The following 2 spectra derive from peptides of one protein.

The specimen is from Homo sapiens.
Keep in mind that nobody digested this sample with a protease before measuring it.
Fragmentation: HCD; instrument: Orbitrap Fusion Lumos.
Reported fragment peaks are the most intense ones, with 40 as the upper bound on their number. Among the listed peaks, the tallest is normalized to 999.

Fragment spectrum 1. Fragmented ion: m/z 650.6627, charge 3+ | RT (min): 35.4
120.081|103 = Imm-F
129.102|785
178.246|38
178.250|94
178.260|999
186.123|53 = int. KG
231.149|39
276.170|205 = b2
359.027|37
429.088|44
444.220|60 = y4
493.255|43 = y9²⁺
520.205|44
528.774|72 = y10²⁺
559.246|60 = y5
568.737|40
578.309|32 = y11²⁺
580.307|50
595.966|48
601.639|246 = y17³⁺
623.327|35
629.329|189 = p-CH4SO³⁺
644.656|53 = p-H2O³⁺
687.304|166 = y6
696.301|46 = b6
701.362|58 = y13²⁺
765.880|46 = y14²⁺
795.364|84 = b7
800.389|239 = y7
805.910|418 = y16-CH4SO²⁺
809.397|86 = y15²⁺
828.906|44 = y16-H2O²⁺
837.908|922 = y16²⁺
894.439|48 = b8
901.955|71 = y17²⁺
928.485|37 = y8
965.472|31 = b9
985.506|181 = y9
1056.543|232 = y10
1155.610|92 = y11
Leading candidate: FKGSEM(ox)VVAGKLQDRGPD
Reliability: confident

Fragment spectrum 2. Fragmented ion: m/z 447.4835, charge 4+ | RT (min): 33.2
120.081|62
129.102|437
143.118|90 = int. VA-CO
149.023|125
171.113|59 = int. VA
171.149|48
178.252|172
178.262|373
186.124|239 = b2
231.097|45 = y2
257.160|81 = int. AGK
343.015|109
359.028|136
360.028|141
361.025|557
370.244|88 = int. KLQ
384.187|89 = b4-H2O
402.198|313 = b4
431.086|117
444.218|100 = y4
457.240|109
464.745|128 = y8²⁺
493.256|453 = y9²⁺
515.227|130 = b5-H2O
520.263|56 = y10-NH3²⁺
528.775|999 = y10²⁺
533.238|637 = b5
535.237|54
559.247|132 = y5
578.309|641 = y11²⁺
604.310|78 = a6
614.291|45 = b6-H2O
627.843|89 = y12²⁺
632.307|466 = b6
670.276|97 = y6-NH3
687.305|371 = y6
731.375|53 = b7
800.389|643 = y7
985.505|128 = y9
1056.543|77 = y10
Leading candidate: KGSEMVVAGKLQDRGPD
Reliability: confident

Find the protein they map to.
Inter-alpha-trypsin inhibitor heavy chain H4 (ITIH4, Q14624).

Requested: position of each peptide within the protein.
FKGSEMVVAGKLQDRGPD (486-503), KGSEMVVAGKLQDRGPD (487-503).

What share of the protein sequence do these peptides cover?
2%, that is 18 of 930 residues.